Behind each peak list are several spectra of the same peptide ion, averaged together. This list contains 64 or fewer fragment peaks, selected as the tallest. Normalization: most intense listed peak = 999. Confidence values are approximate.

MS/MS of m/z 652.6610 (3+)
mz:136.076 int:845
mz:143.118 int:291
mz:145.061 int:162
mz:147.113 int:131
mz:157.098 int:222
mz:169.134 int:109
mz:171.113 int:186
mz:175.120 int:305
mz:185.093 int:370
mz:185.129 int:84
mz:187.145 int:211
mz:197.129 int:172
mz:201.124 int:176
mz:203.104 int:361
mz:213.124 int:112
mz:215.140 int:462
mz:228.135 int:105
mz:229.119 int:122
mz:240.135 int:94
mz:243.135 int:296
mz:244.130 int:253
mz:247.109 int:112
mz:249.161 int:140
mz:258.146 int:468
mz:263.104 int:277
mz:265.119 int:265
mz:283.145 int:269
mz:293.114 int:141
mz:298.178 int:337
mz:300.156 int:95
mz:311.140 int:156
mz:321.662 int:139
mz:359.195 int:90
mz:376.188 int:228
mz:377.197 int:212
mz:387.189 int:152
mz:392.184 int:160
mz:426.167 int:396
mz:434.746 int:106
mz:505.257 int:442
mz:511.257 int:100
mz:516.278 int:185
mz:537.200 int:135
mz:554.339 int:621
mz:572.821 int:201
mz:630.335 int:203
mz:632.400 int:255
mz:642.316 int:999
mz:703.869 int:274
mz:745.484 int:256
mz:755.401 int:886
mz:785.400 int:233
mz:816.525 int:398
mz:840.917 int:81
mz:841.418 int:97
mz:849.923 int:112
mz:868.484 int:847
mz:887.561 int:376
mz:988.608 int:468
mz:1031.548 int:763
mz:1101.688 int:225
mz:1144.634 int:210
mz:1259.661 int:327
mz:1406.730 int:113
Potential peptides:
1. SGLEYFDLYLLHQAMR: very strong, 99%
Mods: none
Formula: C90H134N22O25S
Calculated mass: 1954.9611 Da
Intensity explained: 68%
Cleavages seen: 13 of 15
Residues the ladder does not order: S1-G2, A14-M15
Marked peaks:
mz:136.076 int:845 = imm Y
mz:143.118 int:291 = internal-GL-CO
mz:145.061 int:162 = b2
mz:147.113 int:131 = n/a
mz:157.098 int:222 = n/a
mz:169.134 int:109 = n/a
mz:171.113 int:186 = internal-GL
mz:175.120 int:305 = y1
mz:185.093 int:370 = n/a
mz:185.129 int:84 = n/a
mz:187.145 int:211 = n/a
mz:197.129 int:172 = n/a
mz:201.124 int:176 = internal-DL-CO
mz:203.104 int:361 = n/a
mz:213.124 int:112 = n/a
mz:215.140 int:462 = internal-LE-CO
mz:228.135 int:105 = n/a
mz:229.119 int:122 = internal-DL
mz:240.135 int:94 = b3-H2O
mz:243.135 int:296 = internal-LE
mz:244.130 int:253 = n/a
mz:247.109 int:112 = n/a
mz:249.161 int:140 = n/a
mz:258.146 int:468 = b3
mz:263.104 int:277 = internal-FD
mz:265.119 int:265 = internal-EY-CO
mz:283.145 int:269 = internal-YF-CO
mz:293.114 int:141 = internal-EY
mz:298.178 int:337 = n/a
mz:300.156 int:95 = internal-GLE
mz:311.140 int:156 = internal-YF
mz:321.662 int:139 = y5(2+)
mz:359.195 int:90 = a4
mz:376.188 int:228 = internal-FDL
mz:377.197 int:212 = y3
mz:387.189 int:152 = b4
mz:392.184 int:160 = internal-DLY
mz:426.167 int:396 = internal-YFD
mz:434.746 int:106 = y7(2+)
mz:505.257 int:442 = y4
mz:511.257 int:100 = n/a
mz:516.278 int:185 = y8(2+)
mz:537.200 int:135 = n/a
mz:554.339 int:621 = n/a
mz:572.821 int:201 = y9(2+)
mz:630.335 int:203 = y10(2+)
mz:632.400 int:255 = n/a
mz:642.316 int:999 = y5
mz:703.869 int:274 = y11(2+)
mz:745.484 int:256 = n/a
mz:755.401 int:886 = y6
mz:785.400 int:233 = y12(2+)
mz:816.525 int:398 = n/a
mz:840.917 int:81 = y13-H2O(2+)
mz:841.418 int:97 = y13-H2O(2+) 13C
mz:849.923 int:112 = y13(2+)
mz:868.484 int:847 = y7
mz:887.561 int:376 = n/a
mz:988.608 int:468 = n/a
mz:1031.548 int:763 = y8
mz:1101.688 int:225 = n/a
mz:1144.634 int:210 = y9
mz:1259.661 int:327 = y10
mz:1406.730 int:113 = y11

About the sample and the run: Sample from Escherichia coli. Fragmented using HCD.